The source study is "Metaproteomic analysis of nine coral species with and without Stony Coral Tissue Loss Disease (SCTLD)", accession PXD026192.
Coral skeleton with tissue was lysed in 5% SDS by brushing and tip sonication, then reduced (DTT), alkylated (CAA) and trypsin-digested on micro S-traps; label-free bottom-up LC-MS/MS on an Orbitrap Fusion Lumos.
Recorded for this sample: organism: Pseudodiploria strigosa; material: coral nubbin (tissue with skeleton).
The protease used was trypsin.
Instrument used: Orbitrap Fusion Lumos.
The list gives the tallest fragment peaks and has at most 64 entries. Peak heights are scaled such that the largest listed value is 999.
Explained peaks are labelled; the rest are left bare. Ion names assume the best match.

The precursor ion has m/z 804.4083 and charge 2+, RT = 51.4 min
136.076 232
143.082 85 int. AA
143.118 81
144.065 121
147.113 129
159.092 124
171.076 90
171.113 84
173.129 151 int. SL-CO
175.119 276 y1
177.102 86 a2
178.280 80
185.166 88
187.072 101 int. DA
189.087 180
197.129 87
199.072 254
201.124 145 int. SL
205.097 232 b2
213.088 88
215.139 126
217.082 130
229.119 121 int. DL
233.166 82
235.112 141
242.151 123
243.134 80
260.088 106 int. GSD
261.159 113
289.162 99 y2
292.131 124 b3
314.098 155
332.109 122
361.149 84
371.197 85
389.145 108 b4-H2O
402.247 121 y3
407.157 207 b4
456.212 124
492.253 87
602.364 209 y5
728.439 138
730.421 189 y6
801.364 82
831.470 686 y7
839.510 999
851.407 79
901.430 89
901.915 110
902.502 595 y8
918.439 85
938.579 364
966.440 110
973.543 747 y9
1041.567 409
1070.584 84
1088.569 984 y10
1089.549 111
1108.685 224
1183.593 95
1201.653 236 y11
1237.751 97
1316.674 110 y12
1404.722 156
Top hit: FGSDLDAATQSLLNR, 99%
Modified residues: none | Molecular formula: C68H110N20O25 | Precursor error: +4.3 ppm | Intensity explained: 47% | Cleavages seen: 12 of 14 | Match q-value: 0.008 | Neutral mass: 1606.802 Da | Order taken from the database: F1-G2, S11-L12